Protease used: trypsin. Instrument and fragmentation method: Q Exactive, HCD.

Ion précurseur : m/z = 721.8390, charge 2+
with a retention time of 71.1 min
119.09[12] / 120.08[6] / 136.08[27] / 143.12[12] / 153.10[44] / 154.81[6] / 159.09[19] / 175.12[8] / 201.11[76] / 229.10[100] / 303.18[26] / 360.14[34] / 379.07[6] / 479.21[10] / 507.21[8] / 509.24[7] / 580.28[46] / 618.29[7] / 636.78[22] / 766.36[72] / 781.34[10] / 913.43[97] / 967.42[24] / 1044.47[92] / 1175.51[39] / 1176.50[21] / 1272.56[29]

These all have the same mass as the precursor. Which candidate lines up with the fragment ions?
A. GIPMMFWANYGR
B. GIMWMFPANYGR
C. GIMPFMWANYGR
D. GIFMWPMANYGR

A, that is, GIPMMFWANYGR.

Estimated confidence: near certain
Peak labels: 120.08 (imm F), 136.08 (imm Y), 143.12 (a2+), 153.10 (b2-H2O+), 159.09 (imm W), 175.12 (y1+), 201.11 (int PM-CO), 229.10 (int PM), 360.14 (int PMM), 507.21 (int PMMF), 509.24 (y4+), 580.28 (y5+), 636.78 (y10++), 766.36 (y6+), 913.43 (y7+), 1044.47 (y8+), 1175.51 (y9+), 1272.56 (y10+)